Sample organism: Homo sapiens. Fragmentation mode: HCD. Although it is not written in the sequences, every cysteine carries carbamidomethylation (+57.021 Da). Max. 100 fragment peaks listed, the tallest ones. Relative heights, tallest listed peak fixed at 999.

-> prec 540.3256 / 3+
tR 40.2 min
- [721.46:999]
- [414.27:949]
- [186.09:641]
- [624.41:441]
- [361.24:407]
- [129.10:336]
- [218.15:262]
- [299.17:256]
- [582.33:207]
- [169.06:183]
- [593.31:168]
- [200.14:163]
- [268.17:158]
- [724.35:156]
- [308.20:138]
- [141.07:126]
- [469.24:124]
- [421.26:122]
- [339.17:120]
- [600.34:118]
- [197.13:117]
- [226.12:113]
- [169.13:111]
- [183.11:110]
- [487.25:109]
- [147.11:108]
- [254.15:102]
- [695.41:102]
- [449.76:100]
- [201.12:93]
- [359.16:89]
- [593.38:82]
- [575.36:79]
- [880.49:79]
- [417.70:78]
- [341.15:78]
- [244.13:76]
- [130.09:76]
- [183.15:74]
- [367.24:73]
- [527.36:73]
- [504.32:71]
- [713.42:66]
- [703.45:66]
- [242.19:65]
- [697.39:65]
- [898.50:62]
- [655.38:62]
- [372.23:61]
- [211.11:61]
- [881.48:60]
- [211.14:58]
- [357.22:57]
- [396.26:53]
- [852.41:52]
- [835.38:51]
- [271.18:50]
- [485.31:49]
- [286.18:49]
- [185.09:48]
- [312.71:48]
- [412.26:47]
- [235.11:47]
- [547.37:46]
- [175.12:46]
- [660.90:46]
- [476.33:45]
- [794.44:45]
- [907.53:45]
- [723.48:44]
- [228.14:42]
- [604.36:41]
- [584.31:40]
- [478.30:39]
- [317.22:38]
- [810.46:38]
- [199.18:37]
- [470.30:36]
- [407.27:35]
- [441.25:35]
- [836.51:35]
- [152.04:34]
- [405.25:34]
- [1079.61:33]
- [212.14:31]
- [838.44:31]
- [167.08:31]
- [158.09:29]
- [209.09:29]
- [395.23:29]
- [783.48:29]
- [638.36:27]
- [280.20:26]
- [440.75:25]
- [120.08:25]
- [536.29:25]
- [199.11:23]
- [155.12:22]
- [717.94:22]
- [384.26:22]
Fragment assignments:
129.10	y_1-H2O
130.09	y_1-NH3
147.11	y_1
158.09	a_2
169.06	b_2-NH3
169.13	internal PV-CO
183.15	internal PI-CO
186.09	b_2
197.13	internal PV
200.14	y_2-H2O
201.12	y_2-NH3
211.14	internal PI
218.15	y_2
228.14	internal NI
242.19	internal LK
244.13	internal KD
268.17	internal PVA
271.18	a_3
299.17	b_3
308.20	internal PPI
312.71	y_6^2+
317.22	y_3
357.22	internal LKD
359.16	internal DKD
361.24	y_7^2+
372.23	internal KDK
384.26	a_4
395.23	b_4-NH3
396.26	y_4-H2O
405.25	internal PPIP
407.27	internal PIPV
412.26	b_4
414.27	y_4
440.75	b_8-H2O^2+
441.25	b_8-NH3^2+
449.76	b_8^2+
470.30	internal ILKD
478.30	internal PIPVA
485.31	internal LKDK
487.25	internal KDKD
504.32	internal PPIPV
527.36	y_5
575.36	internal PPIPVA
604.36	y_11^2+
624.41	y_6
638.36	b_6-NH3
655.38	b_6
660.90	y_12^2+
721.46	y_7
783.48	b_7
880.49	b_8-H2O
881.48	b_8-NH3
898.50	b_8
1079.61	y_10
Candidate: ANILKDKDPPIPVAK (0.99)
Chemical formula: C74H127N19O21
Share of listed intensity explained: 70%
Bond coverage: 13 of 14
Species: Homo sapiens
Precursor neutral mass: 1617.955 Da
Stretches of unproven order: A1-N2